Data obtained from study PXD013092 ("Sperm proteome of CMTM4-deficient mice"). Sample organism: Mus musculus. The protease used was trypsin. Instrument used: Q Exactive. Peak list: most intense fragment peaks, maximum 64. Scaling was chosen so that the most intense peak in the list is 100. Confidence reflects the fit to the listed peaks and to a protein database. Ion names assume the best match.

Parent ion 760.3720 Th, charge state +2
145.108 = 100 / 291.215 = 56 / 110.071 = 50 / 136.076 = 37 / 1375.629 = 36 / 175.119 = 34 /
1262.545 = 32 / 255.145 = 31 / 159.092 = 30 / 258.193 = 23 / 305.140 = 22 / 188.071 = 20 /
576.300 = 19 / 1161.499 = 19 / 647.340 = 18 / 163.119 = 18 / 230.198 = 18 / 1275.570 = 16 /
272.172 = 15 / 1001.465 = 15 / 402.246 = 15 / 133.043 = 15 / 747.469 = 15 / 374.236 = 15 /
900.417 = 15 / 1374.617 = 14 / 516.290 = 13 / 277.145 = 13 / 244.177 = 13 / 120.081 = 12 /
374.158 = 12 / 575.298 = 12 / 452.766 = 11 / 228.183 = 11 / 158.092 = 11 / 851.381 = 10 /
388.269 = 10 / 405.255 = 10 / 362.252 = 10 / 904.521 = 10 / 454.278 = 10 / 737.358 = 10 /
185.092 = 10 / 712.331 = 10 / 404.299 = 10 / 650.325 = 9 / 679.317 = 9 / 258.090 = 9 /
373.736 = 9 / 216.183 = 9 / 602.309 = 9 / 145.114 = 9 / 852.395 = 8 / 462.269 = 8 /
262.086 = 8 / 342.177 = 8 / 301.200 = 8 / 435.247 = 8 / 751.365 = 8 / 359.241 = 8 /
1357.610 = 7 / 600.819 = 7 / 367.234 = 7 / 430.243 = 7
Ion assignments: 175.119 is y1 +R, 272.172 is y2 +P, 650.325 is y6, 737.358 is y7 +S, 900.417 is y8 +Y, 1001.465 is y9 +T, 1161.499 is y10 +C(+57.02), 1262.545 is y11 +T, 258.193 is b1 +(+144.10)-L, 359.241 is b2 +T, 158.092 is y1-NH3, 255.145 is y2-NH3, 342.177 is y3-NH3, 575.298 is y5-H2O, 602.309 is b4-H2O, 230.198 is a1, 751.365 is precursor-H2O²⁺, 120.081 is imm(F), 133.043 is imm(C(cam)), 136.076 is imm(Y), 145.108 is tag ion
Ranked matches:
  (+144.10)-LTC(+57.02)TYSGFSSPR 0.99
Modified residues: an iTRAQ 4-plex tag on the N-terminus and carbamidomethylation on C3; Molecular formula: C63[13C]3H102N17[15N]O21S; Mass error: +2.4 ppm; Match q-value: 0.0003; Source protein: Junctional adhesion molecule A (F11r, O88792); Residues: 47-58; Species: Mus musculus; Neutral mass: 1518.729 Da